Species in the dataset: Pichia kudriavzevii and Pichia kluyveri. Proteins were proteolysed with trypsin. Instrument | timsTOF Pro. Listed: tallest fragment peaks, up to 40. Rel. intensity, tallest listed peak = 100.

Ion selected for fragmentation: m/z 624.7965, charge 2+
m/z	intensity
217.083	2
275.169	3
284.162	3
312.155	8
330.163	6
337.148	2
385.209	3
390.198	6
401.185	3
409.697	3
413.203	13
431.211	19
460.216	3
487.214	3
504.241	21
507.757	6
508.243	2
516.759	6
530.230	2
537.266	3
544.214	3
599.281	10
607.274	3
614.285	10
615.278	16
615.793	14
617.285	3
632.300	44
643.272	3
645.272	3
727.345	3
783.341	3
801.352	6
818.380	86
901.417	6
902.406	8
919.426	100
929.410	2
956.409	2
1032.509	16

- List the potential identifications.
  DTLTWQNDQK
How sure: secure

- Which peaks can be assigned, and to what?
  b2 = 217.083, y2 = 275.169, b3-H2O = 312.155, b3 = 330.163, y3 = 390.198, y6-NH3^2+ = 401.185, y6^2+ = 409.697, b4-H2O = 413.203, b4 = 431.211, y7^2+ = 460.216, y4-NH3 = 487.214, y4 = 504.241, y8-H2O^2+ = 507.757, y8-NH3^2+ = 508.243, y8^2+ = 516.759, internal WQND = 544.214, b5-H2O = 599.281, y5-H2O = 614.285, y5-NH3 = 615.278, precursor-H2O^2+ = 615.793, b5 = 617.285, y5 = 632.300, b6-H2O = 727.345, y6-NH3 = 801.352, y6 = 818.380, y7-H2O = 901.417, y7-NH3 = 902.406, y7 = 919.426, b8-H2O = 956.409, y8 = 1032.509

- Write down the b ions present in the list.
  b2, b3, b4 and b5.

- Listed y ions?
  y2, y3, y4, y5, y6, y7 and y8.